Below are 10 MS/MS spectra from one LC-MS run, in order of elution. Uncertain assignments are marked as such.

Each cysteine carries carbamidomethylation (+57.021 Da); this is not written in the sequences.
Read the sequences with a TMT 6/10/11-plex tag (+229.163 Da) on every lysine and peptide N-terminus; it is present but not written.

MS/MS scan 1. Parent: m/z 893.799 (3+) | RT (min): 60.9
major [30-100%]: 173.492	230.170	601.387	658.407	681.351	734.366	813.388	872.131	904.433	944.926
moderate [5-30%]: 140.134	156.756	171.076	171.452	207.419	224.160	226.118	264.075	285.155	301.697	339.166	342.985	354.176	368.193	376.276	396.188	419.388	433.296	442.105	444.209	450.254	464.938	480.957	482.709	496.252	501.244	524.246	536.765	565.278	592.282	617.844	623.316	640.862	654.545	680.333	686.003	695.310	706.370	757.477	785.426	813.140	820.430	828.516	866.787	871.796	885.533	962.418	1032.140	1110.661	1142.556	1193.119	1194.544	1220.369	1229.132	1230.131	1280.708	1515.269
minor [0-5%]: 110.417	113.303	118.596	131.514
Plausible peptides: {"GYP(ox)GNP(ox)GPAGAAGAP(ox)GPQGAVGPAGK": 0.35, "something else": 0.65}
Observed mass: 2678.375 Da
Marked peaks: 226.118 int. GPA, 230.170 intact tag, 285.155 int. GAVG, 339.166 int. P(ox)GPA, 354.176 int. PQGA, 368.193 int. PAGAA, 376.276 y1, 396.188 int. P(ox)GPQ, 433.296 y2, 450.254 b2, 524.246 int. P(ox)GPQGA, 601.387 y4, 640.862 y12^2, 658.407 y5, 706.370 a5, 734.366 b5, 757.477 y6, 828.516 y7, 885.533 y8, 904.433 b7, 1280.708 y12

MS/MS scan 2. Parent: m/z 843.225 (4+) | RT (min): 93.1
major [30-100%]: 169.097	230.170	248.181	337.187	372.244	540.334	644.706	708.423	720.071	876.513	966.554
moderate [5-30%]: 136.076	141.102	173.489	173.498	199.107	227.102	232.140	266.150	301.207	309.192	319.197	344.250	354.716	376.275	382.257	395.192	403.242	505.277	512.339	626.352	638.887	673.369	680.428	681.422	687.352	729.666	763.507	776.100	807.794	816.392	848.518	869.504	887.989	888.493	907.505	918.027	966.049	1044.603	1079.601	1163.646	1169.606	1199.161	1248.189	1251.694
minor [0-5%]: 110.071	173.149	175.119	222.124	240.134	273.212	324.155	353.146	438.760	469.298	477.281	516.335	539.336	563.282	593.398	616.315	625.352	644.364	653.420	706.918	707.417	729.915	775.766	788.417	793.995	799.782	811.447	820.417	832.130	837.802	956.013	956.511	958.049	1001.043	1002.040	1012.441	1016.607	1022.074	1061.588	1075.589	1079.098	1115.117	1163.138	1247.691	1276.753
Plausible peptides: {"AAPAPAPAPAPAPAPPPEPAKEPTFD(-h2o)PK": 0.10, "AAPAPAPAPAPAPAPPPEPAKE(-h2o)PTFDPK": 0.05, "AAPAPAPAPAPAPAPPPE(-h2o)PAKEPTFDPK": 0.05, "something else": 0.80}
The doubt is over which residue is modified.
Observed mass: 3368.871 Da
Marked peaks (top candidate): 230.170 intact tag, 240.134 int. APA, 266.150 int. PAP, 273.212 a1, 301.207 b1, 324.155 int. PPE, 337.187 int. APAP, 344.250 a2, 372.244 b2, 376.275 y1, 395.192 int. PEPA, 469.298 b3, 505.277 int. PAPAPA, 512.339 a4, 540.334 b4, 680.428 a6, 708.423 b6, 720.071 y16^3, 776.100 y18^3, 799.782 y19^3, 832.130 y20^3, 848.518 a8, 876.513 b8, 1016.607 a10, 1022.074 y15-18^2, 1044.603 b10, 1079.601 y16^2, 1115.117 y17^2, 1163.646 y18^2, 1199.161 y19^2, 1247.691 y20^2, 1248.189 y20^2 13C

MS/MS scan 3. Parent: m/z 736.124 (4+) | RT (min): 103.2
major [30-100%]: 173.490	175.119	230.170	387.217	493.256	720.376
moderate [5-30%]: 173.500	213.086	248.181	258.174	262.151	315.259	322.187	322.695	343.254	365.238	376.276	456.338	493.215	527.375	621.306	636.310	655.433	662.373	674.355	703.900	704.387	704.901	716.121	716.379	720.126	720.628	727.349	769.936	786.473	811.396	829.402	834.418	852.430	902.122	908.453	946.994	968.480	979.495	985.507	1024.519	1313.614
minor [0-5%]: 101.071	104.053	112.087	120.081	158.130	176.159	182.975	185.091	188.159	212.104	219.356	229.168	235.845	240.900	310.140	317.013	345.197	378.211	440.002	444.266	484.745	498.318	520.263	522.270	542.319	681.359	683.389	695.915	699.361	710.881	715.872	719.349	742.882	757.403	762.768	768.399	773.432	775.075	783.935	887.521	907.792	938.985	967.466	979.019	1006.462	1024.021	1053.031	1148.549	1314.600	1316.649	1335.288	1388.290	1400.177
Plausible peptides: {"ILAQMTGTEYMQDPDEEALRRSR via the M+2 peak": 0.70, "something else": 0.30}
Observed mass: 2940.467 Da (M+2 peak)
Marked peaks: 101.071 imm. Q, 104.053 imm. M, 112.087 imm. R-17, 175.119 y1, 230.170 intact tag, 262.151 y2, 315.259 a1, 343.254 b1, 444.266 y7^2, 456.338 b2, 527.375 b3, 655.433 b4, 786.473 b5, 887.521 b6

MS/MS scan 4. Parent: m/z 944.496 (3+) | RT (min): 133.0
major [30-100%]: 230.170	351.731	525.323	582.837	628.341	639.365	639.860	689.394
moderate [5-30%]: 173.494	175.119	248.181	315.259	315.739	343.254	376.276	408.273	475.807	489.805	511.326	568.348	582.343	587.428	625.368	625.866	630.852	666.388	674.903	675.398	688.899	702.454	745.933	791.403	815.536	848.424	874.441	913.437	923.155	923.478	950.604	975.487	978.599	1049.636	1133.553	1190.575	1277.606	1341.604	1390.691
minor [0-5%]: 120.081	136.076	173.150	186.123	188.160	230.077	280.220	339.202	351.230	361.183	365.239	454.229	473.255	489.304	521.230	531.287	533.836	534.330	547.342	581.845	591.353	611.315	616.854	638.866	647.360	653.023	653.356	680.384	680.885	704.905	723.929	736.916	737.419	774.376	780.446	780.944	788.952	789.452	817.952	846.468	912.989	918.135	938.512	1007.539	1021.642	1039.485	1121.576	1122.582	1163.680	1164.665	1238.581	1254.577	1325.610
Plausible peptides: {"KDLYAN(deam)NVLSGGTTM(ox)YPGIADR": 0.60, "KDLYANN(deam)VLSGGTTM(ox)YPGIADR": 0.35}
The doubt is over which residue is modified.
Observed mass: 2830.466 Da
Marked peaks (top candidate): 136.076 imm. Y, 175.119 y1, 230.077 int. N(deam)N, 230.170 intact tag, 339.202 int. PGIA, 351.731 b2^2, 361.183 y3, 408.273 b3^2, 454.229 int. PGIAD, 489.805 b4^2, 525.323 b5^2, 531.287 y5, 582.837 b6^2, 587.428 b1, 611.315 y6-17, 628.341 y6, 630.852 b7-18^2, 639.860 b7^2, 680.384 b8-18^2, 680.885 b8-17^2, 689.394 b8^2, 702.454 b2, 737.419 b9-17^2, 745.933 b9^2, 774.376 y7-17, 780.446 b10-18^2, 780.944 b10-17^2, 789.452 b10^2, 791.403 y7, 815.536 b3, 846.468 b12^2, 874.441 y8-64, 923.155 parent-64^3, 938.512 b14-18^2, 950.604 a4, 975.487 y9-64, 978.599 b4, 1021.642 a5, 1039.485 y9, 1049.636 b5, 1133.553 y11-64, 1164.665 b6, 1190.575 y12-64, 1254.577 y12, 1277.606 y13-64, 1341.604 y13, 1390.691 y14-64

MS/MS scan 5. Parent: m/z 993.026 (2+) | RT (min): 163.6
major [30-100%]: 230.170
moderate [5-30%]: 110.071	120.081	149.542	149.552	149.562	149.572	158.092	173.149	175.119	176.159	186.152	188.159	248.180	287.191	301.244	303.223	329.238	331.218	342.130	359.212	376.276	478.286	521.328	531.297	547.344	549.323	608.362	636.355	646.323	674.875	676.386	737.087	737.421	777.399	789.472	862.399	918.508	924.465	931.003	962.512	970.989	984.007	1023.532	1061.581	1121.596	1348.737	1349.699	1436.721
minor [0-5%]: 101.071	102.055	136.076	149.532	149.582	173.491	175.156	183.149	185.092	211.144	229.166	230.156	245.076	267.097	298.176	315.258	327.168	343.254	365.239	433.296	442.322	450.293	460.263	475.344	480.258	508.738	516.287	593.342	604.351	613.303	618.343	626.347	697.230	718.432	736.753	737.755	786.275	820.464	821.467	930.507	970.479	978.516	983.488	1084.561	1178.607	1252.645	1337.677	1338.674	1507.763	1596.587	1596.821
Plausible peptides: {"TFASPTQVFFNGANVR": 0.99}
Modifications: only the fixed ones
Observed mass: 1984.037 Da
Marked peaks: 101.071 imm. Q, 120.081 imm. F, 158.092 y1-17, 175.119 y1, 230.170 intact tag, 303.223 a1, 327.168 int. PTQ, 331.218 b1, 450.293 a2, 478.286 b2, 516.287 y5, 521.328 a3, 549.323 b3, 608.362 a4, 613.303 y6-17, 618.343 b4-18, 636.355 b4, 777.399 y7, 924.465 y8, 962.512 b7, 1023.532 y9, 1061.581 b8, 1252.645 y11, 1349.699 y12, 1436.721 y13, 1507.763 y14

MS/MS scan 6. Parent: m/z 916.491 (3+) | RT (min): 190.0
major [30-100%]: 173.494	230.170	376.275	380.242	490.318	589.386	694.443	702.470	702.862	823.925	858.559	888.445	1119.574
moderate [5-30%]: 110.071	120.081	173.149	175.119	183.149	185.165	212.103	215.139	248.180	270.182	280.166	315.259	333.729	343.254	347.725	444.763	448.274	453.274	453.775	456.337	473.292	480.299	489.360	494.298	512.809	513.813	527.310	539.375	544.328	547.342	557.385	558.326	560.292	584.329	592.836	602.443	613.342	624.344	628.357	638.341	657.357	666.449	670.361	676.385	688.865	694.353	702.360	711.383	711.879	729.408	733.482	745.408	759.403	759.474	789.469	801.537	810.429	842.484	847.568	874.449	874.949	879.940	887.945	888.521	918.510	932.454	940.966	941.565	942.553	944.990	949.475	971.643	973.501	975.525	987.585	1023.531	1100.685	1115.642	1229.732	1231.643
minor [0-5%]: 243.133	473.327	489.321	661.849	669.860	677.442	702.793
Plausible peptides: {"FAVELEGQQPISVPPSTNSVVYR via the M+1 peak": 0.70, "something else": 0.30}
Observed mass: 2746.451 Da (M+1 peak)
Marked peaks: 120.081 imm. F, 175.119 y1, 230.170 intact tag, 448.274 b2, 547.342 b3, 560.292 y10^2, 676.385 b4, 789.469 b5, 918.510 b6, 975.525 b7, 1119.574 y10, 1231.643 b9

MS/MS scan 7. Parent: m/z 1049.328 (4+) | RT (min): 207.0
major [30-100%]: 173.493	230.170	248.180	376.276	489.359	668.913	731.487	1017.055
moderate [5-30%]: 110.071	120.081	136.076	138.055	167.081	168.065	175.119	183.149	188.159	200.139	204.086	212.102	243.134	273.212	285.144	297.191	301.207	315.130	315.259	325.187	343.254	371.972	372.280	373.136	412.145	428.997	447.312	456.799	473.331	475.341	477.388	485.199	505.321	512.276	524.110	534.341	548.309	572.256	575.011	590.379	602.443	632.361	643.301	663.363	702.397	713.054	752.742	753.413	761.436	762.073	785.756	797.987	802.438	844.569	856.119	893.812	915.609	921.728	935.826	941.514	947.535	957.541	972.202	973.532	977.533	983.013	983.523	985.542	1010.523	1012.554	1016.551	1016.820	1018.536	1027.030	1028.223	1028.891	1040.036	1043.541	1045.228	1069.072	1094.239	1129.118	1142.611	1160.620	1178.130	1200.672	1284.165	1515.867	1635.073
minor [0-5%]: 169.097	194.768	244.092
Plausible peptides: {"GKYGKDATNVGDEGGFAPNILENNEALELLK via the M+1 peak": 0.80, "GKYGKDATNVGDEGGFAPN(deam)ILENNEALELLK": 0.05, "something else": 0.15}
Either deamidation, or the instrument picked a heavier isotope.
Observed mass: 4193.283 Da (M+1 peak)
Marked peaks (top candidate): 120.081 imm. F, 136.076 imm. Y, 230.170 intact tag, 244.092 int. EGG, 315.130 int. NEA, 325.187 int. PNI, 376.276 y1, 489.359 y2, 602.443 y3, 668.913 b6^2, 713.054 b15^3, 731.487 y4, 762.073 b16^3, 785.756 b17^3, 844.569 y5, 856.119 b19^3, 893.812 b20^3, 915.609 y6, 947.535 b12^2, 977.533 y30^4, 1069.072 b15^2, 1142.611 b16^2, 1178.130 b17^2

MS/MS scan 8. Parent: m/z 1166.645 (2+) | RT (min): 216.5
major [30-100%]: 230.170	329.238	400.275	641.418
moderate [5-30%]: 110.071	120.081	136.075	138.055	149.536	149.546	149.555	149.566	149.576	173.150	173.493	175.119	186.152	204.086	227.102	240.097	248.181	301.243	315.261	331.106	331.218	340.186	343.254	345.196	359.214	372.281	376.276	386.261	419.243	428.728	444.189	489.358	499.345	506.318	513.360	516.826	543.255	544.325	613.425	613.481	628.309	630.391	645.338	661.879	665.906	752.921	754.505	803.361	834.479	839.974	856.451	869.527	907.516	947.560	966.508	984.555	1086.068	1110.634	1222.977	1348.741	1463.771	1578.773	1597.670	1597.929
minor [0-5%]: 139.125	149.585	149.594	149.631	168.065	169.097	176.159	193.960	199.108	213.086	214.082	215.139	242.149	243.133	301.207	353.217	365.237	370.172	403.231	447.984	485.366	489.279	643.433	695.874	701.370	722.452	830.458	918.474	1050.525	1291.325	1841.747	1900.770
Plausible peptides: {"VAIQLN(deam)DTHPALAIPELMR": 0.99}
Modifications: deamidation on N6
Observed mass: 2331.275 Da
Marked peaks: 110.071 imm. H, 175.119 y1, 230.170 intact tag, 301.243 a1, 329.238 b1, 340.186 int. IPE, 353.217 int. PALA, 372.281 a2, 400.275 b2, 419.243 y3, 485.366 a3, 513.360 b3, 613.425 a4, 628.309 y5-17, 641.418 b4, 645.338 y5, 695.874 b11^2, 754.505 b5, 869.527 b6, 984.555 b7, 1110.634 y10, 1348.741 y12, 1463.771 y13

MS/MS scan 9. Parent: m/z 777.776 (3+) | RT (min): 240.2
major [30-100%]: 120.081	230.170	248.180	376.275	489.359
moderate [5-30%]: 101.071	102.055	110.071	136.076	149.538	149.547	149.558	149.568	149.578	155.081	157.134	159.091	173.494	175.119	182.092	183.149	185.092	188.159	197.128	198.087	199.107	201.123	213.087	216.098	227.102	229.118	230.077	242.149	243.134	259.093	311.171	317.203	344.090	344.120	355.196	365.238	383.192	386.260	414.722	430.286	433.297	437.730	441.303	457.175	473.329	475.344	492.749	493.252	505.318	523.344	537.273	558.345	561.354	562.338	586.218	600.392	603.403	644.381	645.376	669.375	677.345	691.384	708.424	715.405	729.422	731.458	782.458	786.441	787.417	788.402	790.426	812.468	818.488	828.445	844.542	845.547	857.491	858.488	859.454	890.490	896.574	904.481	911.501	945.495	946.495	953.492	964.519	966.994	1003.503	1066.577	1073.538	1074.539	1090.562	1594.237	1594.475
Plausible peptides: {"SIQNDSQAIAEVLNQLK via the M+2 peak": 0.99}
Modifications: only the fixed ones
Observed mass: 2330.306 Da (M+2 peak)
Marked peaks: 101.071 imm. Q, 102.055 imm. E, 230.170 intact tag, 317.203 b1, 376.275 y1, 430.286 b2, 489.359 y2, 558.345 b3, 600.392 y3-17, 731.458 y4, 787.417 b5, 844.542 y5, 845.547 y5 13C, 1073.538 b8, 1074.539 b8 13C

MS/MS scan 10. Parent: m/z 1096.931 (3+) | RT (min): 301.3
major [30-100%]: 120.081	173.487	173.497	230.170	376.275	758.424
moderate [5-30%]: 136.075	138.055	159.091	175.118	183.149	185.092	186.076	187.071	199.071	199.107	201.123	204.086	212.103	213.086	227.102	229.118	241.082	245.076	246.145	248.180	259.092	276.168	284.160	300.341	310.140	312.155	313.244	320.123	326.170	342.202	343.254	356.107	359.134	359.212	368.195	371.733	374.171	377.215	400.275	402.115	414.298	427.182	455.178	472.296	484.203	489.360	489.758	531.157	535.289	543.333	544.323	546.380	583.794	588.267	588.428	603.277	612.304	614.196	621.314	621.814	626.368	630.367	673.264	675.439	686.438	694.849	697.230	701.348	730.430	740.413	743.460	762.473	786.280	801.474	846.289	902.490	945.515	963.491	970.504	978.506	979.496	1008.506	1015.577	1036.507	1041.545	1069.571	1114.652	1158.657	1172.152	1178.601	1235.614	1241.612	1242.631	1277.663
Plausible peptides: {"ELASQPDVDGFLVGGASLKPEFVDIIN": 0.90}
Modifications: only the fixed ones
Observed mass: 3287.771 Da
Marked peaks: 120.081 imm. F, 229.118 y2-17, 230.170 intact tag, 246.145 y2, 312.155 int. PDV, 320.123 int. DGF, 342.202 y3-17, 359.212 b1, 374.171 int. PEF, 427.182 int. PDVD, 472.296 b2, 484.203 int. PDVDG, 543.333 b3, 588.267 int. PEFVD, 630.367 b4, 701.348 int. PEFVDI, 730.430 a5, 740.413 b5-18, 758.424 b5, 970.504 b7, 1015.577 y17-18^2, 1069.571 b8, 1172.152 b19^2, 1241.612 b10

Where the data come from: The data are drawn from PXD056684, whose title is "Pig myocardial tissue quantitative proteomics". The sample material stems from Sus scrofa domesticus. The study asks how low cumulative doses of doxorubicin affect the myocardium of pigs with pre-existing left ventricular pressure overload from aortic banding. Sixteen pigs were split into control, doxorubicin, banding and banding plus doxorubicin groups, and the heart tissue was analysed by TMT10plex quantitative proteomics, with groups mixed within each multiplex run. Proteins were digested with trypsin. Fragmentation: HCD; instrument: Orbitrap Fusion.